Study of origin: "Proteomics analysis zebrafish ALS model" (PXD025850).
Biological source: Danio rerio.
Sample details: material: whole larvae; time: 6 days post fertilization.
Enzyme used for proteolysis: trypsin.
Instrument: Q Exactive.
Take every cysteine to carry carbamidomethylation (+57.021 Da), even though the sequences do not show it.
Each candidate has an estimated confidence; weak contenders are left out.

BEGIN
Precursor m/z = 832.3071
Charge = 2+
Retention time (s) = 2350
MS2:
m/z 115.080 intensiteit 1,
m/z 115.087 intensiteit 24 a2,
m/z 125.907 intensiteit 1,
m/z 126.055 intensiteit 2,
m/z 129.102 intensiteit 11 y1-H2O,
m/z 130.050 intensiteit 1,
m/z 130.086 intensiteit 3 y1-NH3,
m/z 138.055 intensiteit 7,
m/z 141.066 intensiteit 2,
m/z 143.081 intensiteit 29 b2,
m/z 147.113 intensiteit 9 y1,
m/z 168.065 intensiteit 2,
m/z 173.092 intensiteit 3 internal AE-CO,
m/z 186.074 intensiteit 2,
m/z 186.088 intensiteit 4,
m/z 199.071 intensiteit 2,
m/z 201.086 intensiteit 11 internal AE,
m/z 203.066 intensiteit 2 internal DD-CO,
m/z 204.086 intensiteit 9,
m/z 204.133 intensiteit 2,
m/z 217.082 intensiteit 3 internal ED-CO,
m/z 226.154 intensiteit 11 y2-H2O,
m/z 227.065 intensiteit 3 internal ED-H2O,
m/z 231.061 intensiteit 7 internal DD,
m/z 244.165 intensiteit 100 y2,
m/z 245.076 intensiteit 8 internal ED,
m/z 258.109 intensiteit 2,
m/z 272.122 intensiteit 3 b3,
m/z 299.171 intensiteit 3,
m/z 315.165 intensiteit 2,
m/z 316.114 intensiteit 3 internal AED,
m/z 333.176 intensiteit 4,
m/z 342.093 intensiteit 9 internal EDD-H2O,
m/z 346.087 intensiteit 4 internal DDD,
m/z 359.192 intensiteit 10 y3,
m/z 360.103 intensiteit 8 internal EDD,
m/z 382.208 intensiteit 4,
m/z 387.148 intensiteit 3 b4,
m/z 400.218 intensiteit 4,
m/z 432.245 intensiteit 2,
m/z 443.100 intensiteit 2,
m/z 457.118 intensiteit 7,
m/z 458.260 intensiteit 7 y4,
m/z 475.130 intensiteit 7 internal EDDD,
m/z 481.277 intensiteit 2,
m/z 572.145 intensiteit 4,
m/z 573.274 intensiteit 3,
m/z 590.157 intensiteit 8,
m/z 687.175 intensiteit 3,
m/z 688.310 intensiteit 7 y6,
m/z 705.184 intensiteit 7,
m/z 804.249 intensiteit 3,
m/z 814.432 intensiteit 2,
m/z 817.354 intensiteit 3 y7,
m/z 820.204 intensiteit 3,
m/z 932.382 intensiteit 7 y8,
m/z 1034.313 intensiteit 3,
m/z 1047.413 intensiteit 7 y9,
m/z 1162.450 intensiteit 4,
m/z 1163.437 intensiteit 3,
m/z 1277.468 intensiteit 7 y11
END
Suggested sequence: AAEDDDDDEDDVDPK
ID confidence: 99%
Elemental formula: C64H94N16O36 | Monoisotopic mass: 1662.6017 Da | Error: -1.2 ppm | Share of listed intensity explained: 74% | Cleavages seen: 11 of 14 | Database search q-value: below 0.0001 | Source protein: Prothymosin alpha-A (ptmaa, Q6NV32) | Organism: Danio rerio | Order taken from the database: none